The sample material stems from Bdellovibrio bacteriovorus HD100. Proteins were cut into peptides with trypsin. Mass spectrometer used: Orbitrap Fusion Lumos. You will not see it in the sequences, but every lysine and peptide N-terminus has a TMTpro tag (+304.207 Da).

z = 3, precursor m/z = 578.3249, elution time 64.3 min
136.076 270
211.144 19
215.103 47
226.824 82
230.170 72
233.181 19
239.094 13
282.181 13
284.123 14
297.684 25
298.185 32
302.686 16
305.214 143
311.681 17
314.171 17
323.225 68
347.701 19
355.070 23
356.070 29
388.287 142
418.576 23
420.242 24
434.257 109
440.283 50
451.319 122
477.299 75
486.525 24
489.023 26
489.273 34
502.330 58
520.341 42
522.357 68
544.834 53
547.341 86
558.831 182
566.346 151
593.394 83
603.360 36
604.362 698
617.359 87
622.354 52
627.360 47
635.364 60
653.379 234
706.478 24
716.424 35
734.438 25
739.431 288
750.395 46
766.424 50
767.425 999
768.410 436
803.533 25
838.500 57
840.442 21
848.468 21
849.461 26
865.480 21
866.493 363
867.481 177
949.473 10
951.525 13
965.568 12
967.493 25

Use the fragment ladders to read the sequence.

Since the precursor at m/z 578.3249 has charge 3+, its neutral mass is 1731.953 Da.

Stepping through the y ions from the C-terminus, beginning from water plus a proton (19.018):
y2 566.346: +547.328 = perhaps D + K(+304.21) (order unknown)
y3 653.379: +87.033 = S
y4 768.410: +115.031 = D
y5 867.481: +99.071 = V
What remains between the final y ion and the whole peptide (MH+)? 865.48 = a gap that this step does not resolve

Take a proton (1.007) as the start and read the b series from the N-terminus:
b1 434.257: +433.250 = E with the terminal +304.21
b2 547.341: +113.084 = L/I
b3 604.362: +57.021 = G
b4 767.425: +163.063 = Y
b5 866.493: +99.068 = V
b6 965.568: +99.075 = V

So far the sequence reads ELGYVVDS[gap 547.328], with masses in place of the unread parts. L is written for L/I.

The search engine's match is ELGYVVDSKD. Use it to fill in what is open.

Gap 547.328 -> K[TMTpro]D (547.329)
Total: 1731.954 Da calculated, 1731.953 Da from the precursor.

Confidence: 99%
What each peak is: 566.346 y(2), 653.379 y(3), 768.410 y(4), 867.481 y(5), 434.257 b(1), 547.341 b(2), 604.362 b(3), 767.425 b(4), 866.493 b(5), 965.568 b(6), 635.364 y(3)-18, 750.395 y(4)-18, 849.461 y(5)-18, 739.431 a(4), 838.500 a(5), 215.103 int VD, 314.171 int VVD, 502.330 int SK-18, 520.341 int SK, 734.438 int VDSK, 136.076 Y immonium, 305.214 intact tag